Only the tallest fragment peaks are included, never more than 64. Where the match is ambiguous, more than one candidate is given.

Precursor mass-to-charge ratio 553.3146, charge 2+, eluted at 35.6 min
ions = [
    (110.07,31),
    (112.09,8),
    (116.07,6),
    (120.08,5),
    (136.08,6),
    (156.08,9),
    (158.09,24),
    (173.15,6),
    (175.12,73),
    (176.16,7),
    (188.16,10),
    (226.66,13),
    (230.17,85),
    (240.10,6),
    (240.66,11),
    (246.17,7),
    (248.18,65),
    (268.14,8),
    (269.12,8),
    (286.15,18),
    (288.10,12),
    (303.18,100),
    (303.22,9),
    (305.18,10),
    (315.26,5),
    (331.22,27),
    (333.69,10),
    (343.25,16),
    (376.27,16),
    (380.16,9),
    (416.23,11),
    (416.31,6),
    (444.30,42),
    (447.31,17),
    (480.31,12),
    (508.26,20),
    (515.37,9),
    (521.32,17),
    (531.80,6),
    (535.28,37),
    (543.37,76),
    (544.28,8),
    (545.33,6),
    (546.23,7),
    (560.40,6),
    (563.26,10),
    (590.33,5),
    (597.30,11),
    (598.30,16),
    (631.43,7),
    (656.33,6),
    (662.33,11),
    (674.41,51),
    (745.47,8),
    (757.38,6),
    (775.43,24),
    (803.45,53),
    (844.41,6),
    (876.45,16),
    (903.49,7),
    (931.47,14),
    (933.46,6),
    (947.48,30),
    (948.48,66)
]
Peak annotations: 175.12 -> y1 +R, 303.18 -> y2 +Q, 563.26 -> y4 +ME, 662.33 -> y5 +V, 331.22 -> b1 +(+229.16)-T, 444.30 -> b2 +L, 543.37 -> b3 +V, 674.41 -> b4 +M, 803.45 -> b5 +E, 158.09 -> y1-NH3, 286.15 -> y2-NH3, 546.23 -> y4-NH3, 303.22 -> a1, 416.31 -> a2, 515.37 -> a3, 112.09 -> immonium R-NH3, 230.17 -> whole tag
Sequences that fit:
1) (+229.16)-TLVMEQR, probability 99%
Theoretical neutral mass: 1104.6164 Da
Error: -1.6 ppm
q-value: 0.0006
Observed mass: 1104.615 Da
Stretches of unproven order: none

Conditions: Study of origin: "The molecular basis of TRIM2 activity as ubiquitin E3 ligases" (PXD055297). Species in the dataset: Homo sapiens and Mus musculus. Peptides were produced with trypsin as the protease. How were the ions fragmented? By HCD.